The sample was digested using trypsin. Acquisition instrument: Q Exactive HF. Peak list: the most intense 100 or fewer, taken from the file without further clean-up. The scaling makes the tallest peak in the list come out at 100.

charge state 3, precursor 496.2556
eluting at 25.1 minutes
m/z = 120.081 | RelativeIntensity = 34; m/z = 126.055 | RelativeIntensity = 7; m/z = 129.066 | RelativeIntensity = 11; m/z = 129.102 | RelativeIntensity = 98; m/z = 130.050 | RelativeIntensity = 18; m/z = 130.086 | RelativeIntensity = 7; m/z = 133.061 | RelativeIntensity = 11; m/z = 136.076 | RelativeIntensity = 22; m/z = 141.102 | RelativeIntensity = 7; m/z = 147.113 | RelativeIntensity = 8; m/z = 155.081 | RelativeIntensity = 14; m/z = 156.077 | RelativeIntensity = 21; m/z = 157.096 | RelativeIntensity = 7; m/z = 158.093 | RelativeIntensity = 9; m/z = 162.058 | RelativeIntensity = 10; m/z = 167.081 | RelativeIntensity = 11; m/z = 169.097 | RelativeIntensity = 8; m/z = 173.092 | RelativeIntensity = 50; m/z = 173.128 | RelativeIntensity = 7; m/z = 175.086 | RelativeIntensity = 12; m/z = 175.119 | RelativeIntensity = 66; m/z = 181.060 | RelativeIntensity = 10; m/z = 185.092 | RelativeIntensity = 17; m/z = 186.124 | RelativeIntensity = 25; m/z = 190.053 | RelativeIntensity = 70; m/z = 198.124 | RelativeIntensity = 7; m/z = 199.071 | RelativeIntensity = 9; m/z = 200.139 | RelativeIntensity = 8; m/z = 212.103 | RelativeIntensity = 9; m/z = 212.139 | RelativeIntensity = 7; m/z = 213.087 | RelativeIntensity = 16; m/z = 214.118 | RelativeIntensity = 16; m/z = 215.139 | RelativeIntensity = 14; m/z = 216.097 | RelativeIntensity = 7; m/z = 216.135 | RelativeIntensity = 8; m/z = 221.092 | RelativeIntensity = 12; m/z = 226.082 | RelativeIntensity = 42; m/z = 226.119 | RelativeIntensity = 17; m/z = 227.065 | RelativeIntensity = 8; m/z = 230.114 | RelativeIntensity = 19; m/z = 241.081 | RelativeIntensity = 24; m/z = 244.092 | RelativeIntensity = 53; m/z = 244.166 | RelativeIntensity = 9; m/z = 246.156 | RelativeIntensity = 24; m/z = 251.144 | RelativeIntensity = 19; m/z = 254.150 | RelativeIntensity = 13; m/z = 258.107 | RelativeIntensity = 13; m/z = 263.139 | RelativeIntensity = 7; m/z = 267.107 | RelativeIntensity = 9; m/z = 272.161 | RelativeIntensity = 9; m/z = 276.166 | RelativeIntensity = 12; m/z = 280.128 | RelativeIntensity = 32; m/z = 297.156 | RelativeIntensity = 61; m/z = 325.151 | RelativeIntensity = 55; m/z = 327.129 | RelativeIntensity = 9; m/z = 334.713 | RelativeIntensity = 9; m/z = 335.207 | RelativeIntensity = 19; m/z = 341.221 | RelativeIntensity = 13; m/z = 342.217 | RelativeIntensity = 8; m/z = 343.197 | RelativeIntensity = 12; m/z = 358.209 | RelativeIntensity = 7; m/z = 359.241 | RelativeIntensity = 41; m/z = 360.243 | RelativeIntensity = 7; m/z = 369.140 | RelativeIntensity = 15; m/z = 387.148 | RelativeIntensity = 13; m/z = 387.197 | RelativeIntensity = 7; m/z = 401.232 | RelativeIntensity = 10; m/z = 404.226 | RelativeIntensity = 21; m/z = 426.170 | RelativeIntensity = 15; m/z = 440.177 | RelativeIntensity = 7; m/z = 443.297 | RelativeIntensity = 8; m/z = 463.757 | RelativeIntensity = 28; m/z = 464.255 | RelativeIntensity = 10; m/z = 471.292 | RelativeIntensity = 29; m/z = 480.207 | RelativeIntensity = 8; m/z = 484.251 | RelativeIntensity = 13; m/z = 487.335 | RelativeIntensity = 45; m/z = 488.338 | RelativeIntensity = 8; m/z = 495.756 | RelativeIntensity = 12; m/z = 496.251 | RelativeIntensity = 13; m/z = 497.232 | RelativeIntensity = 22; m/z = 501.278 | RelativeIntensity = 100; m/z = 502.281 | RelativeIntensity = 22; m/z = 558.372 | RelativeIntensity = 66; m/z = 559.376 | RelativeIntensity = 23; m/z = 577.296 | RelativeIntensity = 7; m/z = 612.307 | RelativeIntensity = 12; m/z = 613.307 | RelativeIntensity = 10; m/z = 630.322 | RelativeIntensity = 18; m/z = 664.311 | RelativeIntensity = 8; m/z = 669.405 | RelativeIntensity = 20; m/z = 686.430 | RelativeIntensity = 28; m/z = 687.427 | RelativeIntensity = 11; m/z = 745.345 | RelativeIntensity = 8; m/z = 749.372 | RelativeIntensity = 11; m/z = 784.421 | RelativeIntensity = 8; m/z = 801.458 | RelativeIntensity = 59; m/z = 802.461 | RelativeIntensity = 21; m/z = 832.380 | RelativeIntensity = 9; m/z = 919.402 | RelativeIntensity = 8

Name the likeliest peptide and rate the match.
1) KTQLPSSDEPQTR (0.99)

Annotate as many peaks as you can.
y4 501.278
y1 175.119
b4 471.292
y4 M+1 502.281
y3 404.226
y4 2+ 251.144
y5 630.322
precursor 3+ 496.251
y4-NH3 484.251
y5-H2O 612.307
y2 276.166
y1-NH3 158.093
y7 832.380
a4 443.297
y6 745.345
y8 919.402
b3 358.209
b2-H2O 212.139
y3-NH3 387.197

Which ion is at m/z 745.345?
m/z 745.345 corresponds to y6, i.e. the last 6 residues (DEPQTR), charge 1+.

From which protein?
UBX domain-containing protein 1 (ALT_6272, A0AAN4PRH5, Aspergillus lentulus), residues 155 to 167; number of other genes with the same peptide: 1.

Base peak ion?
The ion observed at m/z 501.278 is y4. It represents the last 4 residues (PQTR), charge 1+.

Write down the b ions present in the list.
b3 and b4.